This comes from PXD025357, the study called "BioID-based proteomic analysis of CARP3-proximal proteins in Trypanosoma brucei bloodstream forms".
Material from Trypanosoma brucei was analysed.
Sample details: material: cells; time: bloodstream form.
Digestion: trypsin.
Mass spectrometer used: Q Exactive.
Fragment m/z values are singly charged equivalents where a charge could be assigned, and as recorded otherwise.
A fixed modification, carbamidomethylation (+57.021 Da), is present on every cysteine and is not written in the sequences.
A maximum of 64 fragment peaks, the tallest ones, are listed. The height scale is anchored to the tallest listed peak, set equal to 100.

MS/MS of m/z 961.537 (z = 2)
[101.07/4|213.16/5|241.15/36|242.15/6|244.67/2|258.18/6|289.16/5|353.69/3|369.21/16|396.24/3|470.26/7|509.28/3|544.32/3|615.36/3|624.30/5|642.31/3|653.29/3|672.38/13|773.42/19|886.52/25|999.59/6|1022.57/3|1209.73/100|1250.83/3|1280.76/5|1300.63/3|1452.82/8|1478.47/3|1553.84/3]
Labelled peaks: y2 +NR 289.16, y5 +AAL 544.32, y6 +A 615.36, y7 +G 672.38, y8 +T 773.42, y9 +L 886.52, y10 +I 999.59, y12 +PL 1209.73, y13 +A 1280.76, y15 +GD 1452.82, y16 +T 1553.84, b2 +[Formyl]-VI 241.15, b3 +Q 369.21, b4 +T 470.26, b6 +GD 642.31, b5-H2O 509.28, b6-H2O 624.30, a2 213.16, internal IQ 242.15, imm(Q) 101.07
Hits:
1) [Formyl]-VIQTGDAPLILTGAAALNR	0.75
2) none of these	0.25